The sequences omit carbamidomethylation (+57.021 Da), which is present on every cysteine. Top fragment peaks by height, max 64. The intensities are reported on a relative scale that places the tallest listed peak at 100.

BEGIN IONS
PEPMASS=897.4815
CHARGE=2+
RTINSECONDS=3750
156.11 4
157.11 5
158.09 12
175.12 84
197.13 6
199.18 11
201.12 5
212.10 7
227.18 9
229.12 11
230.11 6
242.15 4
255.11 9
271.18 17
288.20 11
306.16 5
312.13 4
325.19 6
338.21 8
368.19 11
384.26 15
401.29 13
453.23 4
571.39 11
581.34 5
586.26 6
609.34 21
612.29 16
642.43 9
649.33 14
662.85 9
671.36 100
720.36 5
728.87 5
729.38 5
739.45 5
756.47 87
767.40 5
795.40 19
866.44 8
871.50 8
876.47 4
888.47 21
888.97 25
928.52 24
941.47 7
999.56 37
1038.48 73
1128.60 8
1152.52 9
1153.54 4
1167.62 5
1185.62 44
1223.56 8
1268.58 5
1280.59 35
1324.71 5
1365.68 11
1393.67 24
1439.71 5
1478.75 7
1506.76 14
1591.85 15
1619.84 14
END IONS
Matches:
1. [Gln->pyro-Glu]-QILDRGEAGDNAGILLR [very high]
Modifications: cyclisation to pyroglutamate on the N-terminus
Formula: C76H128N24O26
Matched intensity: 92%
Cleavages seen: 14 of 16
Precursor neutral mass: 1792.948 Da
Residues the ladder does not order: Q1-L3
Labelled peaks:
175.12: y1
288.20: y2
401.29: y3
571.39: y5
642.43: y6
756.47: y7
871.50: y8
928.52: y9
999.56: y10
1128.60: y11
1185.62: y12
671.36: y13 2+
728.87: y14 2+
338.21: b3
453.23: b4
609.34: b5
795.40: b7
866.44: b8
1038.48: b10
1152.52: b11
1223.56: b12
612.29: b12 2+
1280.59: b13
1393.67: b14
1506.76: b15
1619.84: b16
157.11: y1-H2O
158.09: y1-NH3
271.18: y2-NH3
384.26: y3-NH3
739.45: y7-NH3
1324.71: y13-NH3
662.85: y13-NH3 2+
1439.71: y14-NH3
720.36: y14-NH3 2+
649.33: b6-NH3
197.13: a2
581.34: a5
767.40: a7
1365.68: a14
1478.75: a15
1591.85: a16
888.47: precursor-H2O 2+
888.97: precursor-NH3 2+
199.18: internal IL-CO
201.12: internal LD-CO
227.18: internal IL
229.12: internal LD
242.15: internal AGI
729.38: y14 2+ 13C

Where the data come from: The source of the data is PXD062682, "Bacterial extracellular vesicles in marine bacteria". Conditions of this sample: organism: marine metagenome; setting: surface seawater, about 6 m depth, South Pacific Ocean. The peptides come from proteins digested with trypsin. The mass spectrometer used was Q Exactive HF, with HCD as the fragmentation method.